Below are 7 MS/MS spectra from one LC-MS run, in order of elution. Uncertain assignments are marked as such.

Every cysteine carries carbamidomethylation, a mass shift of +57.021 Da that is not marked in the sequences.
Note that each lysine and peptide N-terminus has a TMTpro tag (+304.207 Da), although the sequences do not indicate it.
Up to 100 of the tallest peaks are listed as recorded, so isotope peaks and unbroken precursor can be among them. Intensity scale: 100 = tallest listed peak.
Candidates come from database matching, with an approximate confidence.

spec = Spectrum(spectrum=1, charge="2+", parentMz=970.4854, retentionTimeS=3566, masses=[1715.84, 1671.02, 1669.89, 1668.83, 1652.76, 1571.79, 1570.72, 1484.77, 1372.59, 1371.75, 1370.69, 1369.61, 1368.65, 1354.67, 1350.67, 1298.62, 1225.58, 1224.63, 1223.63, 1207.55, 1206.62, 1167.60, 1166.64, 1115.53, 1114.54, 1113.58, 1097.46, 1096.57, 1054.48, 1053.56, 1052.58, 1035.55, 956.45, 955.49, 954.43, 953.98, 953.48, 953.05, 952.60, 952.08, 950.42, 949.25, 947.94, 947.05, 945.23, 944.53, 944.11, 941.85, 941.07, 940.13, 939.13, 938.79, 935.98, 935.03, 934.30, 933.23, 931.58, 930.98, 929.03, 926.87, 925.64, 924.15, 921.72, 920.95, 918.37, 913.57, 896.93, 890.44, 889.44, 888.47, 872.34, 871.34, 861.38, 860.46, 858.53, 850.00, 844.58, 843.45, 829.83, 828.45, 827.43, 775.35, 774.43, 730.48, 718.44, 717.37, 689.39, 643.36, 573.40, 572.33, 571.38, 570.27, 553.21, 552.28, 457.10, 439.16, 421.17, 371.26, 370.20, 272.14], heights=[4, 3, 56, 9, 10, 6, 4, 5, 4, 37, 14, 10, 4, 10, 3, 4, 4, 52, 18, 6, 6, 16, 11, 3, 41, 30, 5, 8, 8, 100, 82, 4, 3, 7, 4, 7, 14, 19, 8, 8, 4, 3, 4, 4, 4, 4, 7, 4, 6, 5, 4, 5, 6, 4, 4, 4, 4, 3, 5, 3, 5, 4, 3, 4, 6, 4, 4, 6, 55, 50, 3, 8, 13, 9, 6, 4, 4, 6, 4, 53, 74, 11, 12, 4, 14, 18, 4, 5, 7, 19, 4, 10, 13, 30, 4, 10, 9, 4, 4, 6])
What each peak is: no assignments
Shortlist: unassigned

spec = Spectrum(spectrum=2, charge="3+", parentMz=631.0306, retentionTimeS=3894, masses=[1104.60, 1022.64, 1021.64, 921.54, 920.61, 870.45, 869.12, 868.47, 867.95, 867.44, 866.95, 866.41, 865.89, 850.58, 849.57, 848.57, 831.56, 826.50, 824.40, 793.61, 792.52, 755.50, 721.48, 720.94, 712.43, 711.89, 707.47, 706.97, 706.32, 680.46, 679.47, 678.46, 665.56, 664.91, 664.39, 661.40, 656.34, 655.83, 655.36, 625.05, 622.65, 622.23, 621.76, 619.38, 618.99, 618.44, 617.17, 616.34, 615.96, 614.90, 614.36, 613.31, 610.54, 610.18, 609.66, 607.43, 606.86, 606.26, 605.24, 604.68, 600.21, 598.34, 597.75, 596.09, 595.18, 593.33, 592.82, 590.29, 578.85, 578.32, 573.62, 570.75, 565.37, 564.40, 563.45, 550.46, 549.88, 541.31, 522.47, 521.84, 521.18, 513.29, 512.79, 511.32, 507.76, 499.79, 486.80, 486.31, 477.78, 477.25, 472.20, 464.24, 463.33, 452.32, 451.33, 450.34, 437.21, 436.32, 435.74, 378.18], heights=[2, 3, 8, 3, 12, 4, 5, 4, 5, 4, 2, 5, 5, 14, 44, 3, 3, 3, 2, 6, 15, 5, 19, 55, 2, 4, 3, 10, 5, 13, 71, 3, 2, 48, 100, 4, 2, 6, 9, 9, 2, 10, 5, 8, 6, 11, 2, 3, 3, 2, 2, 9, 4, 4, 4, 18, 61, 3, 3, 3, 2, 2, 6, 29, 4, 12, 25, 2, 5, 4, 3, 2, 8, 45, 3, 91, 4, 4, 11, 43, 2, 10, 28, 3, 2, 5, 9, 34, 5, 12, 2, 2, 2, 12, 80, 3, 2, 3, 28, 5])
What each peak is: no assignments
Shortlist: no reliable match

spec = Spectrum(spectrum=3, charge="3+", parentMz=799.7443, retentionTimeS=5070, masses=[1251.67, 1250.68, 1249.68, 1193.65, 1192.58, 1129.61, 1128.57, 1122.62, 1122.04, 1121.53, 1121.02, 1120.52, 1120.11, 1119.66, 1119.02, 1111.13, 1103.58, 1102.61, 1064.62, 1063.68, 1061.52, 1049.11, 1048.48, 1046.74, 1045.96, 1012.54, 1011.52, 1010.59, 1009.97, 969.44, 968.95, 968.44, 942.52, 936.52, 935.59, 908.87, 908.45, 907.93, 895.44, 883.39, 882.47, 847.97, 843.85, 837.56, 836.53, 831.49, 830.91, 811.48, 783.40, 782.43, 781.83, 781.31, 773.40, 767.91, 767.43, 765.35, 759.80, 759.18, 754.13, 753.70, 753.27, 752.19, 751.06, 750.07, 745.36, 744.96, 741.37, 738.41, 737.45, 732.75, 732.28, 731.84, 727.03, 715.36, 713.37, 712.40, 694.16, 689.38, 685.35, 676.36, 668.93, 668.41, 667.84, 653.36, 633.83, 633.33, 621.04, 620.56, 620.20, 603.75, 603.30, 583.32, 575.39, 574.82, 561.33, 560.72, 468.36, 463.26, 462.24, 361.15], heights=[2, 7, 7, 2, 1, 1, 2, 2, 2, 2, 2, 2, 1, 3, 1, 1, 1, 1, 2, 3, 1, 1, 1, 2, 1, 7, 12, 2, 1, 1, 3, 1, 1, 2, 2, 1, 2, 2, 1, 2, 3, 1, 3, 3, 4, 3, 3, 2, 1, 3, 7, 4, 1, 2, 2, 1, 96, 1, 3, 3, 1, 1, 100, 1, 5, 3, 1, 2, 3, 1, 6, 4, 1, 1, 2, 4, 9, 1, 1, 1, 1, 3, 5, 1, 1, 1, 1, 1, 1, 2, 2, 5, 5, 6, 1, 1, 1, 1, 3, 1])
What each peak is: no assignments
Shortlist: unidentified

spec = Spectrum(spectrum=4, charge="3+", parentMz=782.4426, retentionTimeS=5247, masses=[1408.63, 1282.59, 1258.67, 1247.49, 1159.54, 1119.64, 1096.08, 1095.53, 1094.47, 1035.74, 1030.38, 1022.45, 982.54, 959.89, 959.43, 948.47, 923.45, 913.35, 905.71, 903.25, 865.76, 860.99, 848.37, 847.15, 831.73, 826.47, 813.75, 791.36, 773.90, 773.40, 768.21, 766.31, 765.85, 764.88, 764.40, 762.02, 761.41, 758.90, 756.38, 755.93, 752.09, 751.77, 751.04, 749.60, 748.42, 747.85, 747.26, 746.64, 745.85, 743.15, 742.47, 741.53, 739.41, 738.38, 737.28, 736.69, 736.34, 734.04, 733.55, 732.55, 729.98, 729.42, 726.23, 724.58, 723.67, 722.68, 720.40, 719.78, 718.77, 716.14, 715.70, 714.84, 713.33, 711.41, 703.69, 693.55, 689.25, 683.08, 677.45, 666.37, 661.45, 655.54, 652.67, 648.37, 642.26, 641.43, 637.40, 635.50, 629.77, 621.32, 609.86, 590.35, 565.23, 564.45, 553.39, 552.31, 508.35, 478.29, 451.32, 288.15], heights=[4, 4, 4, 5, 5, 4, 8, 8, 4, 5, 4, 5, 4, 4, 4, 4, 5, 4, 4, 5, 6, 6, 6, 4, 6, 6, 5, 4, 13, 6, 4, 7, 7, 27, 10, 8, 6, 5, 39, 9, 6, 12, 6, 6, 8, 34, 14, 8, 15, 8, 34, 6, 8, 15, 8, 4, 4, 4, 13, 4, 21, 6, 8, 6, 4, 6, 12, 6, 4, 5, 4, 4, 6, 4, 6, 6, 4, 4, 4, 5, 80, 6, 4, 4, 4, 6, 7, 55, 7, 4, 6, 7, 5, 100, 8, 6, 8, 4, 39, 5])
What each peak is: no assignments
Shortlist: unknown

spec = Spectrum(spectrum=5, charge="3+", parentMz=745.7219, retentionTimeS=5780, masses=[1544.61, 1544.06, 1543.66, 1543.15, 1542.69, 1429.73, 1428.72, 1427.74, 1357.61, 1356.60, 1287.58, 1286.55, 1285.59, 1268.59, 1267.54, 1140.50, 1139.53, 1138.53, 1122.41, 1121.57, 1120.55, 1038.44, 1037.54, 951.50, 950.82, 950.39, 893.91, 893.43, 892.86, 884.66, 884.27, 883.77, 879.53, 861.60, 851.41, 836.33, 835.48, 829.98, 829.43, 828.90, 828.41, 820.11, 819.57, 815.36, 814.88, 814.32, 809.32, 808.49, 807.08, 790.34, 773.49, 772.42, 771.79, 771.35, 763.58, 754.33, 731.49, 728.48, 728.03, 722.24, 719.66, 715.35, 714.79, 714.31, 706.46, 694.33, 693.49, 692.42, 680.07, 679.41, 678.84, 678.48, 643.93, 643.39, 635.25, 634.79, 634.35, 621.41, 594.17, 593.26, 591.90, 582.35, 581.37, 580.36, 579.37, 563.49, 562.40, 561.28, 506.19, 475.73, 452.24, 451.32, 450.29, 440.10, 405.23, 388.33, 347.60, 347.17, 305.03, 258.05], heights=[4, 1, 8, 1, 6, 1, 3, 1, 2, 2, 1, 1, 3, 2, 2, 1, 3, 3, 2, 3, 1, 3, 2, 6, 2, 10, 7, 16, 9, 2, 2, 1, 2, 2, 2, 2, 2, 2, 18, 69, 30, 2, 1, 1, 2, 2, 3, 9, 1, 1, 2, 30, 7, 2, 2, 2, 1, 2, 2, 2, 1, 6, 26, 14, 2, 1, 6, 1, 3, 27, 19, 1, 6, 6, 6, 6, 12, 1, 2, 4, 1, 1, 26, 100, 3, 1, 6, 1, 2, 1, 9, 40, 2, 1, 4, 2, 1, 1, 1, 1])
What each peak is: no assignments
Shortlist: unassigned

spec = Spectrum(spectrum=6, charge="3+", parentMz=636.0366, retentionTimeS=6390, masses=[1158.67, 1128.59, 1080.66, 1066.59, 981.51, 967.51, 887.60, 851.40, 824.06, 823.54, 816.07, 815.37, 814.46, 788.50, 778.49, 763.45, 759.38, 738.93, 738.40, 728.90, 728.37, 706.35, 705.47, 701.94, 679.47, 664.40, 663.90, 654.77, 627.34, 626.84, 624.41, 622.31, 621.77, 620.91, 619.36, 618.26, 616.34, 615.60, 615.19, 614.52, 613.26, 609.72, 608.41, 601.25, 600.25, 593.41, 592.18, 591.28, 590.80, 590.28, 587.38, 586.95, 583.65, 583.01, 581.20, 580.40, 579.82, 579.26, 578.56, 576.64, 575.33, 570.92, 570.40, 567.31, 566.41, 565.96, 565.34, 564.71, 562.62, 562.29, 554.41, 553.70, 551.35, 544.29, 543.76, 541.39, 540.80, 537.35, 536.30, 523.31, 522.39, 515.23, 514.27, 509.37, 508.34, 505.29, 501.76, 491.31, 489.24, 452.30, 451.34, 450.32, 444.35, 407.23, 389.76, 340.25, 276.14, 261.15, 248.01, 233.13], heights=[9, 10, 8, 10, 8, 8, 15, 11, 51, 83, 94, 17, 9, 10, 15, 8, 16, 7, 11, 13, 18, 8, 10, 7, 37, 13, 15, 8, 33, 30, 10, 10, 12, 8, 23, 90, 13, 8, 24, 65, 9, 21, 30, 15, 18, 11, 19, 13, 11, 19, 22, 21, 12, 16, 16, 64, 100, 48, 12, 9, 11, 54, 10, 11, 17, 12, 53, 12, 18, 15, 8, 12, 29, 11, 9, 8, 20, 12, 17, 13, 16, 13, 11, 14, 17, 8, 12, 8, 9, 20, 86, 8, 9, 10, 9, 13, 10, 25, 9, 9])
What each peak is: no assignments
Shortlist: no confident match

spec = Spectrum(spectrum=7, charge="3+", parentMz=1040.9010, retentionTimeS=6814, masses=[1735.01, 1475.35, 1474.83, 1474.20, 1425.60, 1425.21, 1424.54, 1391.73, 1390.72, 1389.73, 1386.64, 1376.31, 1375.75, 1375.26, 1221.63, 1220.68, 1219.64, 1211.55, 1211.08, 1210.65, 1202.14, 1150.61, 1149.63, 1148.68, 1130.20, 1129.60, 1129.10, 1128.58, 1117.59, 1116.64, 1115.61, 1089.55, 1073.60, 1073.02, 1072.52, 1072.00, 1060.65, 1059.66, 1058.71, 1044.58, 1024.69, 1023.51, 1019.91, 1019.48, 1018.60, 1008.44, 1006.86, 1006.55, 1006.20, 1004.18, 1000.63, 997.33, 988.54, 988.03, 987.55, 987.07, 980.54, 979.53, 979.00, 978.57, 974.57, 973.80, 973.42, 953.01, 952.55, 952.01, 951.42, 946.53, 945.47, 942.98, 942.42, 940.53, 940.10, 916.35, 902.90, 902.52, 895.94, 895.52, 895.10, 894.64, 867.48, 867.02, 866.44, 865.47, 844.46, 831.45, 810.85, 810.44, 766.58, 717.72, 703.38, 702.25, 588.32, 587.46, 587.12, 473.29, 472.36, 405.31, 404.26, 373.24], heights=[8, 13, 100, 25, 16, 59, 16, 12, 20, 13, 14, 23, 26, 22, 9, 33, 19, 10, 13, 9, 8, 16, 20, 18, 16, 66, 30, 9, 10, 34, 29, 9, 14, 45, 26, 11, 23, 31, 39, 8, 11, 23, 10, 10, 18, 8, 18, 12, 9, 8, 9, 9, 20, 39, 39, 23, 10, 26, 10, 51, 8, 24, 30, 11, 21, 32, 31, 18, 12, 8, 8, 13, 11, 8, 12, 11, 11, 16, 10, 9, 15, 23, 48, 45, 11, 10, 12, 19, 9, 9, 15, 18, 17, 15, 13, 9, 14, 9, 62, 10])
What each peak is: y3 +VVR at 373.24, y4 +V at 472.36, y5 +D at 587.46, y6 +D at 702.25, y7 +Y at 865.47, y8 +L at 978.57, y10 +LG at 1148.68, y11 +A at 1219.64, y13 +GL at 1389.73, b1 +V at 404.26, b6 at 831.45, b7 +N at 945.47, b8 +L at 1058.71, b9 +G at 1115.61, b15 2+ at 866.44, b16 2+ +G at 895.10, b17 2+ +L at 952.01, b18 2+ +A at 987.07, b20 2+ +LG at 1072.52, b21 2+ +L at 1129.10, b26 2+ at 1424.54, b27 2+ +V at 1474.20, b1 13C at 405.31, b8 13C at 1059.66
Shortlist:
  VPATSANLGPGYDALGLALGLYDDVVVR, 0.99
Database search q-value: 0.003
Protein: Homoserine kinase (thrB, A0A291QFV4)
Position in protein: 15-42

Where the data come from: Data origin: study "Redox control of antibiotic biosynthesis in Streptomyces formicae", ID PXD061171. The material is from Streptomyces formicae. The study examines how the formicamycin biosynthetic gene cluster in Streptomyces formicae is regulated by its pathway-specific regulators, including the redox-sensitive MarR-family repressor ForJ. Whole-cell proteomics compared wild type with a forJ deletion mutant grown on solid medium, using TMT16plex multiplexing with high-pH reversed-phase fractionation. Experimental condition: material: whole-cell biomass; medium: SFM agar; time: 5 days growth. Protease: trypsin. Measured on Orbitrap Eclipse (CID). MS2 resolution: low (0.5 m/z tolerance).